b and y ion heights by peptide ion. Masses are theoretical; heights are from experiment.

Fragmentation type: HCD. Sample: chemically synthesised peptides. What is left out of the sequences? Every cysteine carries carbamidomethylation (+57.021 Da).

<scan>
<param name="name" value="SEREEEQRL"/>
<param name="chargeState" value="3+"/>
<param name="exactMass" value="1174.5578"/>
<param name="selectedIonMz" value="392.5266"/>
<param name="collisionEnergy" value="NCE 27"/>
<mzs>132.10 187.10 217.08 251.62 288.20 316.14 373.18 380.66 416.26 480.25 502.23 522.74 544.77 545.30 631.27 674.35 760.31 803.39</mzs>
<intensities>5 3 13 3 17 4 13 2 84 100 23 5 90 60 33 9 5 4</intensities>
<ion>"y1" "b3^2" "b2" "b4^2" "y2" "b5^2" "b3" "b6^2" "y3" "y7^2" "b4" "b8^2" "y8^2" "y4" "b5" "y5" "b6" "y6"</ion>
</scan>

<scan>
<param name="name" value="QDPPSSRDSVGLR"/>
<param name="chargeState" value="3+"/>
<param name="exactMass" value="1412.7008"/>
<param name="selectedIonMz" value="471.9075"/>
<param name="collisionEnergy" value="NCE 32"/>
<mzs>175.12 244.09 345.22 445.25 488.76 531.32 537.29 585.81 646.35</mzs>
<intensities>7 5 3 3 13 5 82 100 2</intensities>
<ion>"y1" "b2" "y3" "y8^2" "y9^2" "y5" "y10^2" "y11^2" "y6"</ion>
</scan>

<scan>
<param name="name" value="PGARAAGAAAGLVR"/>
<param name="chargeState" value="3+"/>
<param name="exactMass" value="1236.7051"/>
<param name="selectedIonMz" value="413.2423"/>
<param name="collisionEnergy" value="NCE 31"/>
<mzs>155.08 175.12 258.17 262.65 274.19 291.16 326.68 362.20 382.22 387.27 397.72 426.23 444.29 515.33 524.29 542.32 570.83 581.32 586.37 652.35 657.40 714.43 723.39 785.46 851.45 856.50</mzs>
<intensities>3 21 2 4 11 9 22 15 2 9 1 1 76 60 2 11 100 24 22 46 4 7 27 2 4 4</intensities>
<ion>"b2" "y1" "y5^2" "b6^2" "y2" "b7^2" "b8^2" "b9^2" "b4" "y3" "b10^2" "b11^2" "y4" "y5" "b6" "y12^2" "y13^2" "b7" "y6" "b8" "y7" "y8" "b9" "y9" "b11" "y10"</ion>
</scan>

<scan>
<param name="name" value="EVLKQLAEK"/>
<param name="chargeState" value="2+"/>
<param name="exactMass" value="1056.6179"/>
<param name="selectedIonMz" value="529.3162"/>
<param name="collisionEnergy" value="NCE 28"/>
<mzs>147.11 229.12 276.16 342.20 347.19 358.72 415.26 460.28 464.79 470.30 588.34 598.36 711.44 716.43 782.48 829.51 911.52 928.58</mzs>
<intensities>44 48 25 8 20 11 69 18 28 2 43 6 7 66 13 100 15 3</intensities>
<ion>"y1" "b2" "y2" "b3" "y3" "y6^2" "y7^2" "y4" "y8^2" "b4" "y5" "b5" "b6" "y6" "b7" "y7" "b8" "y8"</ion>
</scan>

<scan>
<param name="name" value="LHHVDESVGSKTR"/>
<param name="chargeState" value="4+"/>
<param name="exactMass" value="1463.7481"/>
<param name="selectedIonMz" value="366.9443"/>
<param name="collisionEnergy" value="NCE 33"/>
<mzs>175.12 194.61 202.63 246.15 251.15 274.66 276.17 301.66 324.20 366.18 367.71 388.21 404.26 405.54 409.69 432.23 451.23 487.28 489.75 491.29 539.28 548.32 602.30 607.81 647.38 731.35 734.42 818.38 863.46 978.49 1077.55</mzs>
<intensities>13 2 2 7 15 16 29 9 7 4 8 23 15 6 7 3 6 3 8 18 3 100 4 5 15 3 14 3 3 6 1</intensities>
<ion>"y1" "b3^2" "y3^2" "y4^2" "b2" "y5^2" "y2" "b5^2" "y6^2" "b6^2" "y7^2" "b3" "y3" "y11^3" "b7^2" "y8^2" "y12^3" "b4" "y9^2" "y4" "y10^2" "y5" "b5" "y11^2" "y6" "b6" "y7" "b7" "y8" "y9" "y10"</ion>
</scan>

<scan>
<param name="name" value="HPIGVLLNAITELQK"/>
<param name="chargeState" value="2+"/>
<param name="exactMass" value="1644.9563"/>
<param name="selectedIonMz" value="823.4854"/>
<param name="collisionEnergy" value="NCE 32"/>
<mzs>147.11 235.12 275.17 348.20 388.26 422.76 458.27 504.29 517.30 565.34 617.38 618.35 730.46 731.43 754.96 802.47 844.50 915.54 916.51 1028.63 1142.68 1258.72 1298.77 1371.80 1411.85 1499.86 1508.90</mzs>
<intensities>17 100 17 12 22 7 17 4 10 8 6 19 6 6 10 6 5 11 20 9 12 7 28 8 16 3 7</intensities>
<ion>"y1" "b2" "y2" "b3" "y3" "b8^2" "b9^2" "b5" "y4" "b11^2" "b6" "y5" "b7" "y6" "y14^2" "y7" "b8" "b9" "y8" "b10" "y10" "b12" "y12" "b13" "y13" "b14" "y14"</ion>
</scan>

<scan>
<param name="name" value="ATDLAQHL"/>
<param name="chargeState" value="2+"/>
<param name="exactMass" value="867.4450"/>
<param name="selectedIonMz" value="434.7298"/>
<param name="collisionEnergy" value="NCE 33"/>
<mzs>173.09 269.16 288.12 397.22 468.26 581.34 696.37 797.42</mzs>
<intensities>32 100 18 10 47 32 47 4</intensities>
<ion>"b2" "y2" "b3" "y3" "y4" "y5" "y6" "y7"</ion>
</scan>

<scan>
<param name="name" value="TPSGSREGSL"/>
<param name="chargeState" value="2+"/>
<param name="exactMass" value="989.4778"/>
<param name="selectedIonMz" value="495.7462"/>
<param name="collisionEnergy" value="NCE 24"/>
<mzs>132.10 199.11 219.13 286.14 343.16 396.70 430.19 445.22 648.33 705.35 772.36 792.38 859.39 889.44</mzs>
<intensities>3 18 3 8 2 9 7 100 5 20 3 50 4 5</intensities>
<ion>"y1" "b2" "y2" "b3" "b4" "y8^2" "b5" "y9^2" "y6" "y7" "b8" "y8" "b9" "y9"</ion>
</scan>

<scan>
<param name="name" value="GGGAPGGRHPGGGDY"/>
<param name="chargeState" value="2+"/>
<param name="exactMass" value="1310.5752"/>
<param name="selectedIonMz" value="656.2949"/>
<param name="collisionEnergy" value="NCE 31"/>
<mzs>172.07 243.11 340.16 451.22 479.73 508.24 535.24 565.23 565.76 570.76 599.27 610.31 747.36 915.41 972.43 1069.48</mzs>
<intensities>19 14 4 4 4 2 100 40 26 5 6 6 34 2 8 51</intensities>
<ion>"b3" "b4" "b5" "b11^2" "b12^2" "b13^2" "y11^2" "y6" "b14^2" "y12^2" "y13^2" "b8" "b9" "y9" "y10" "y11"</ion>
</scan>

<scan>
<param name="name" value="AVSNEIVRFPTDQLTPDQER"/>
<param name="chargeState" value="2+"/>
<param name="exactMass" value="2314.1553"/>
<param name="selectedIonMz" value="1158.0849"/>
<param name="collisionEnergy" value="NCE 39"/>
<mzs>171.11 175.12 258.14 304.16 372.19 432.22 501.23 547.25 614.31 644.30 745.35 801.90 851.43 858.43 869.48 907.97 942.48 986.49 1016.55 1101.52 1299.62 1329.68 1446.69 1457.74 1671.87</mzs>
<intensities>17 62 6 7 3 100 25 2 8 28 9 2 2 5 18 3 8 47 5 4 24 51 8 4 2</intensities>
<ion>"b2" "y1" "b3" "y2" "b4" "y3" "b5" "y4" "b6" "y5" "y6" "y13^2" "y14^2" "y7" "b8" "y15^2" "b17^2" "y8" "b9" "y9" "y11" "b12" "y12" "b13" "b15"</ion>
</scan>

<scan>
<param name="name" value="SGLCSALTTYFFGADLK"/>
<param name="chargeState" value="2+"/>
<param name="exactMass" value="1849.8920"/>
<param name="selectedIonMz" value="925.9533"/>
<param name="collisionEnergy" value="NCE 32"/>
<mzs>145.06 147.11 258.14 260.20 375.22 418.18 446.26 503.28 505.21 576.24 638.33 650.35 689.33 790.38 797.42 960.48 1061.53 1162.58 1275.66 1346.70 1433.73 1593.76</mzs>
<intensities>3 12 38 26 21 17 17 54 4 19 2 58 11 4 49 40 56 100 66 32 37 9</intensities>
<ion>"b2" "y1" "b3" "y2" "y3" "b4" "y4" "y5" "b5" "b6" "y11^2" "y6" "b7" "b8" "y7" "y8" "y9" "y10" "y11" "y12" "y13" "y14"</ion>
</scan>

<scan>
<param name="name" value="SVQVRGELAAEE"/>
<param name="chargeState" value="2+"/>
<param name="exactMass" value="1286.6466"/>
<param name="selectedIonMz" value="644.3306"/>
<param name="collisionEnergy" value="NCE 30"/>
<mzs>148.06 187.11 277.10 315.17 348.14 435.25 470.76 506.28 570.34 756.40 869.48 874.43 940.52 973.49 1011.56 1101.55 1140.60</mzs>
<intensities>41 16 22 7 15 8 22 13 11 20 38 9 85 11 100 20 35</intensities>
<ion>"y1" "b2" "y2" "b3" "y3" "b8^2" "b9^2" "b10^2" "b5" "b7" "b8" "y8" "b9" "y9" "b10" "y10" "b11"</ion>
</scan>

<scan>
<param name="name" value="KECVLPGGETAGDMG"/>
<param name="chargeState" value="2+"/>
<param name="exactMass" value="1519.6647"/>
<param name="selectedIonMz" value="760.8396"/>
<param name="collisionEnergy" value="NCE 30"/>
<mzs>207.08 258.14 322.11 379.13 418.18 450.17 485.74 517.24 536.26 551.21 571.78 600.29 630.33 657.80 727.38 784.40 841.42 891.35 970.47 1004.44 1071.51 1142.55 1199.57 1314.60</mzs>
<intensities>28 6 3 2 5 3 2 20 10 5 2 3 100 3 6 5 5 64 19 5 9 8 5 21</intensities>
<ion>"y2" "b2" "y3" "y4" "b3" "y5" "b9^2" "b4" "b10^2" "y6" "b11^2" "b12^2" "b5" "b13^2" "b6" "b7" "b8" "y10" "b9" "y11" "b10" "b11" "b12" "b13"</ion>
</scan>